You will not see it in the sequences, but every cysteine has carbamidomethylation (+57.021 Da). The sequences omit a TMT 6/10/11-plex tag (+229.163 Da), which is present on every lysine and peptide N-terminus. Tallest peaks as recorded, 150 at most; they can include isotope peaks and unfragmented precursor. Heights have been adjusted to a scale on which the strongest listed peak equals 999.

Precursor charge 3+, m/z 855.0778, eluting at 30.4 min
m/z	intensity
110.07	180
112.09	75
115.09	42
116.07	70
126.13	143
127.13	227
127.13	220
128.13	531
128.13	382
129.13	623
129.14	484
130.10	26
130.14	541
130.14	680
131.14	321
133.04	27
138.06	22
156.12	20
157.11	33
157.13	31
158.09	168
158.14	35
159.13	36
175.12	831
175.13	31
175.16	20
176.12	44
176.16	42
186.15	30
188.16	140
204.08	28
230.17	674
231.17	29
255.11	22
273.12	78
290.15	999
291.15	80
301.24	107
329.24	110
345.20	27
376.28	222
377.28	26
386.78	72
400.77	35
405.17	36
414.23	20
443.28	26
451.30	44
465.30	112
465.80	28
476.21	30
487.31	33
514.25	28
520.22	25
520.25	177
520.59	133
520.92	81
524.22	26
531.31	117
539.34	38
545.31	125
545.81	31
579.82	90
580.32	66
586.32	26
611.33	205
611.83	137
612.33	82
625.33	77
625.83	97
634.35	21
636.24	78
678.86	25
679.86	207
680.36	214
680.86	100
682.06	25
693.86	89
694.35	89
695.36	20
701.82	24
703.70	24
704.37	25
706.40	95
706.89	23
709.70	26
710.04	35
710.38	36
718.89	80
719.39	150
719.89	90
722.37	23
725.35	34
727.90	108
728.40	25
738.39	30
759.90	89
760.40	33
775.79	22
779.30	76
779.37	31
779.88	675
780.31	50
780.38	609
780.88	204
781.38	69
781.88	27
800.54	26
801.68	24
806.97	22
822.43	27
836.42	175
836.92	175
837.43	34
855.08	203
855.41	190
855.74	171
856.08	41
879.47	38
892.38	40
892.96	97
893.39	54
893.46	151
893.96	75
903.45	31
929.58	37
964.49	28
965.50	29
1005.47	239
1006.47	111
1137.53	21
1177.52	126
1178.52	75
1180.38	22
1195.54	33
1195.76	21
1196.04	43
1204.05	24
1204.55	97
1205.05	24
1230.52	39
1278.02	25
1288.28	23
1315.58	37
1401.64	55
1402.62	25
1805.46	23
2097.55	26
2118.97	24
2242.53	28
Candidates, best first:
  VNKECCHGDLLE[Methyl]CADDR, probability 90%
PTMs: methylation on E12
Calculated monoisotopic mass: 2562.2031 Da
Cleavages seen: 16 of 16
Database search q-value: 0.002
Protein: Albumin (Alb, P07724)
Residues: 265-281
Taxon: Mus musculus
Observed mass: 2562.212 Da
Stretches of unproven order: none
Marked peaks:
y2: 290.15
y1: 175.12
reporter: 130.14
b9^2+: 779.88
whole tag: 230.17
reporter: 129.13
b9^2+ 13C: 780.38
reporter: 130.14
reporter: 128.13
reporter: 129.14
reporter: 128.13
reporter: 131.14
y8: 1005.47
reporter: 127.13
reporter: 127.13
b9^2+ 13C2: 780.88
precursor^3+: 855.08
precursor^3+ 13C: 855.41
immonium H: 110.07
b10^2+ 13C: 836.92
b10^2+: 836.42
precursor^3+ 13C2: 855.74
y1-NH3: 158.09
b11^2+ 13C: 893.46
reporter: 126.13
y10: 1177.52
b5^2+: 545.31
b4^2+: 465.30
y8 13C: 1006.47
b1: 329.24
a1: 301.24
b11^2+: 892.96
b6^2+ 13C: 625.83
b7^2+ 13C: 694.35
b7^2+: 693.86
y2 13C: 291.15
y5: 636.24
y2-NH3: 273.12
b6^2+: 625.33
y6: 779.30
y10 13C: 1178.52
immonium R-NH3: 112.09
b11^2+ 13C2: 893.96
b9^2+ 13C3: 781.38
y1 13C: 176.12
precursor^3+ 13C3: 856.08
y7: 892.38
b4: 929.58
y3: 405.17
b3^2+: 400.77
b10^2+ 13C2: 837.43
y1-H2O: 157.11
int KE: 487.31
b5^2+ 13C: 545.81
y4: 476.21
whole tag 13C: 231.17
b12^2+: 964.49
b4^2+ 13C: 465.80
immonium C(cam): 133.04
b2: 443.28
b3: 800.54
b8^2+: 722.37
b15^2+: 1137.53

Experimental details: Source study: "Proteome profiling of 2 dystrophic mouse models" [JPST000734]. Sample source (organism): Mus musculus. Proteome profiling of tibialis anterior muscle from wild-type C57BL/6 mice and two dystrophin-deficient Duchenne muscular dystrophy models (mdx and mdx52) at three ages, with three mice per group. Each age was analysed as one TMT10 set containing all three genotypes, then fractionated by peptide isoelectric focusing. Experimental condition: strain: C57BL/6 background; material: tibialis anterior muscle; health: mixed: healthy and Duchenne muscular dystrophy models; time: 16 weeks of age; multiplexed genotypes: wild type, mdx, mdx52 (3 mice each); fraction: IEF fraction 59. Peptides were produced with trypsin as the protease. Fragment spectra were generated by HCD and measured on Q Exactive.